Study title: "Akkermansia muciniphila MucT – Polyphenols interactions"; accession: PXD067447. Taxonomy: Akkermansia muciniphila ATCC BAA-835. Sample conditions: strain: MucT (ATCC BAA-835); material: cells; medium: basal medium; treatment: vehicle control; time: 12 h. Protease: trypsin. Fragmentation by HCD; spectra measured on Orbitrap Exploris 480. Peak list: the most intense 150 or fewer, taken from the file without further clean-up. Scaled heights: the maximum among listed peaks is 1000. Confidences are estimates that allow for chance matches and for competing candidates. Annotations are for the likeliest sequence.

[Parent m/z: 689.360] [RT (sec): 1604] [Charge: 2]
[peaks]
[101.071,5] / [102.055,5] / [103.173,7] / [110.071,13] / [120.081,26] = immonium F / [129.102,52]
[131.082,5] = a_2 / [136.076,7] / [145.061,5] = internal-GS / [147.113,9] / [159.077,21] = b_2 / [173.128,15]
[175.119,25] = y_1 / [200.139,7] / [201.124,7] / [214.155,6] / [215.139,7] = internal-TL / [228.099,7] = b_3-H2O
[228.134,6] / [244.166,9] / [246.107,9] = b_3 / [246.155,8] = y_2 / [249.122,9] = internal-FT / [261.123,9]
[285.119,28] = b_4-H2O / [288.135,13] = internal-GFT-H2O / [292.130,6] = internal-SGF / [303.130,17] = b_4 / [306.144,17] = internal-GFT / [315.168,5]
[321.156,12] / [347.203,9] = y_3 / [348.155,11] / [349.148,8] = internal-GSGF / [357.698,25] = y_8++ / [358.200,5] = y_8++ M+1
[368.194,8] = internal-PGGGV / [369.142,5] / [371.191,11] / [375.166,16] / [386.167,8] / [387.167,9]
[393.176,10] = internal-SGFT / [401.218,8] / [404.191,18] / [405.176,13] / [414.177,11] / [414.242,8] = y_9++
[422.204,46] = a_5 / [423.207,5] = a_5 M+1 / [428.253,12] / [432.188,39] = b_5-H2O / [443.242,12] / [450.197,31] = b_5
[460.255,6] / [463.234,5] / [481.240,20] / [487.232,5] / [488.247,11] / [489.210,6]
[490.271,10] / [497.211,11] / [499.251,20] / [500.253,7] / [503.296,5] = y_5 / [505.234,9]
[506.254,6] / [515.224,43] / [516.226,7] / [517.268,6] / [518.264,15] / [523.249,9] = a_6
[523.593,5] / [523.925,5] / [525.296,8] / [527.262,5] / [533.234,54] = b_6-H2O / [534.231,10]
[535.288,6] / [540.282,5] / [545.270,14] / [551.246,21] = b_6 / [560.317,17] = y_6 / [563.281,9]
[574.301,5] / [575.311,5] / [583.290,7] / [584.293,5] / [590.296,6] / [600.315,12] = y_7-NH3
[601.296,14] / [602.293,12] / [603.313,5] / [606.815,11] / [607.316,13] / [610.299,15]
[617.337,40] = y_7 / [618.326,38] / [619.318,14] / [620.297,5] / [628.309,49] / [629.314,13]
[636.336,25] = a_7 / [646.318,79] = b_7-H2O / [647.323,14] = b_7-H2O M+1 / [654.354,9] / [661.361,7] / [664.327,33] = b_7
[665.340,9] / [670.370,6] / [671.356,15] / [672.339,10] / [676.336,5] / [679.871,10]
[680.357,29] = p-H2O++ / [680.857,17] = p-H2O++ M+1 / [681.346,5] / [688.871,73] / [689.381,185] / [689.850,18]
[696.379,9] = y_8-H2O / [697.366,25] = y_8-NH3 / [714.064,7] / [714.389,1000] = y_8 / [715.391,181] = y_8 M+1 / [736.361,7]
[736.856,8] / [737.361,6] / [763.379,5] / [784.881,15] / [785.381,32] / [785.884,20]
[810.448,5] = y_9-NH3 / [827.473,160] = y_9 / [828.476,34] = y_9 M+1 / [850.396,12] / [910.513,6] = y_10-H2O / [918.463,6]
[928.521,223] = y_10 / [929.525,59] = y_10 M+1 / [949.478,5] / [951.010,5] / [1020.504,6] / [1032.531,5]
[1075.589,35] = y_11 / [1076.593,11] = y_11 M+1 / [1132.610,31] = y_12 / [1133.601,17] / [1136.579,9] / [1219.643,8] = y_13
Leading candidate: TGSGFTLPGGGVTAR
Confidence: 0.99
Molecular formula: C59H96N18O20 | Explained intensity: 66% | Species: Akkermansia muciniphila
Probably co-isolated: TVNILWEKQSNHLFKLEGSGDGKR (4+), giving 201.124 = b_2, 315.168 = b_3, 428.253 = b_4, 619.318 = y_6, 676.336 = y_7, 918.463 = y_9